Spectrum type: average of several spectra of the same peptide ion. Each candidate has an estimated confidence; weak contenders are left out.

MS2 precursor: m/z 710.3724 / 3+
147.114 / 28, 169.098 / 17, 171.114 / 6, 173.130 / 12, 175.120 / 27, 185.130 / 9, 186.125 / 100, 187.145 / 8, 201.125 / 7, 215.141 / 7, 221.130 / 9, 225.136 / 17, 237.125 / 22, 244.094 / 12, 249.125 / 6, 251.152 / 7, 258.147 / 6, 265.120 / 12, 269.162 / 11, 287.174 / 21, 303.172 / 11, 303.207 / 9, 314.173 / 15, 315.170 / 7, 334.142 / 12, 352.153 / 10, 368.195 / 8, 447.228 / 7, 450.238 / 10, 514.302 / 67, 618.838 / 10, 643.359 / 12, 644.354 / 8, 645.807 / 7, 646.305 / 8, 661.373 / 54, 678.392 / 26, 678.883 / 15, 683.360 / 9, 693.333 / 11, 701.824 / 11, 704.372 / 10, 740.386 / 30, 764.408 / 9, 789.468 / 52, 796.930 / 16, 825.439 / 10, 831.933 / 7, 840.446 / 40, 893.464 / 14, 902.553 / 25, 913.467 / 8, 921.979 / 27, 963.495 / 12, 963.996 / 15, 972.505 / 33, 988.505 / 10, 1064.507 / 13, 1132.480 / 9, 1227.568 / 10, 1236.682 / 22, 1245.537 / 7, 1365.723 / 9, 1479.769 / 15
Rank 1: GKTYSINEGNYIKFPNGVK - almost certain
Calculated mass: 2128.0953 Da
Matched intensity: 74%
Bond coverage: 14 of 18
Protein: Fructose-1,6-bisphosphatase class 1 (fbp, P0A993)
Stretches of unproven order: G1-K2, G9-N10, P15-N16, G17-V18
Peak assignments:
147.114,y1
303.207,y3
514.302,y5
661.373,y6
789.468,y7
902.553,y8
1236.682,y11
618.838,y11++
1365.723,y12
683.360,y12++
1479.769,y13
740.386,y13++
796.930,y14++
840.446,y15++
921.979,y16++
972.505,y17++
186.125,b2
287.174,b3
450.238,b4
764.408,b7
447.228,b8++
1064.507,b10
1227.568,b11
831.933,y15-NH3++
913.467,y16-NH3++
963.495,y17-H2O++
963.996,y17-NH3++
169.098,b2-NH3
269.162,b3-H2O
704.372,precursor-H2O+++
173.130,internal SI-CO
201.125,internal SI
237.125,internal TY-CO
244.094,internal NE
265.120,internal TY
315.170,internal SIN
334.142,internal TYS-H2O
352.153,internal TYS
368.195,internal PNGV

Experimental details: Sample species: Escherichia coli. Fragmentation method: HCD.